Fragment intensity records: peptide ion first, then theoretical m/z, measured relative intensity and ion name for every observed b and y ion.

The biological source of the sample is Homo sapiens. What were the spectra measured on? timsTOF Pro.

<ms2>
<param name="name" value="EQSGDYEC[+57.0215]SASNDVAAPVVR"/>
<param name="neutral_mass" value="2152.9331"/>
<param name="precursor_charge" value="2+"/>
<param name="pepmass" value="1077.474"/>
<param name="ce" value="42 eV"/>
<mz>470.309 517.189 541.346 612.383 711.451 809.295 826.478 1027.553 1345.653</mz>
<RelativeIntensity>82 97 100 77 70 59 49 97 61</RelativeIntensity>
<ann>"y4" "b5" "y5" "y6" "y7" "b7" "y8" "y10" "y13"</ann>
</ms2>

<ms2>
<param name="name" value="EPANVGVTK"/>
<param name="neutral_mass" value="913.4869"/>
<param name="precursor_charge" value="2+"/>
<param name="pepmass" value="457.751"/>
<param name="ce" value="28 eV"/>
<mz>248.160 347.229 404.250 503.319 617.362 688.399 785.452</mz>
<RelativeIntensity>100 44 65 41 35 28 67</RelativeIntensity>
<ann>"y2" "y3" "y4" "y5" "y6" "y7" "y8"</ann>
</ms2>

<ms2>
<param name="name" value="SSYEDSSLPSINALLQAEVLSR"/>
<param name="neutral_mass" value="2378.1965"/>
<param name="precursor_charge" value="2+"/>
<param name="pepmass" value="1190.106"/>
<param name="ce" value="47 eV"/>
<mz>669.236 674.383 756.268 802.442 869.352 915.526 1099.647 1213.690 1510.859</mz>
<RelativeIntensity>100 62 74 52 37 23 47 12 38</RelativeIntensity>
<ann>"b6" "y6" "b7" "y7" "b8" "y8" "y10" "y11" "y14"</ann>
</ms2>

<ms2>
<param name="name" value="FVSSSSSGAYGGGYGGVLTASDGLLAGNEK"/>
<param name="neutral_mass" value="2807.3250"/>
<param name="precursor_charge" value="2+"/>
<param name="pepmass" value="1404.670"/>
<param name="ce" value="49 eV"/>
<mz>447.220 518.257 595.272 631.341 810.363 916.473 973.426 1074.543 1175.590 1288.674 1307.554 1364.575</mz>
<RelativeIntensity>100 67 49 29 46 50 69 65 77 8 42 38</RelativeIntensity>
<ann>"y4" "y5" "b6" "y6" "b9" "y9" "b10" "y11" "y12" "y13" "b14" "b15"</ann>
</ms2>

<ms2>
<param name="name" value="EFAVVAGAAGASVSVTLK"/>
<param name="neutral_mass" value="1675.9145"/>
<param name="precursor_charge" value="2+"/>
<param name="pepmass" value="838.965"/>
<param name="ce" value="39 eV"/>
<mz>348.155 447.224 546.292 547.345 617.329 646.413 674.351 733.445 745.388 804.483 816.425 861.504 932.541 1003.578 1060.600 1131.637 1217.616 1230.705 1329.774</mz>
<RelativeIntensity>69 100 60 57 40 37 52 42 51 35 21 50 51 27 53 46 52 36 31</RelativeIntensity>
<ann>"b3" "b4" "b5" "y5" "b6" "y6" "b7" "y7" "b8" "y8" "b9" "y9" "y10" "y11" "y12" "y13" "b14" "y14" "y15"</ann>
</ms2>

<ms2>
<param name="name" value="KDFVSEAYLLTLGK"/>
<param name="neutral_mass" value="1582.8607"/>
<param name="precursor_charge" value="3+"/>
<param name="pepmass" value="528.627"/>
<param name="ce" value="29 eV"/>
<mz>317.218 391.198 418.266 490.266 531.350 577.298 644.434 706.341 777.378 807.497 878.535 940.441 1053.525</mz>
<RelativeIntensity>25 21 50 25 100 24 25 29 45 17 16 25 22</RelativeIntensity>
<ann>"y3" "b3" "y4" "b4" "y5" "b5" "y6" "b6" "b7" "y7" "y8" "b8" "b9"</ann>
</ms2>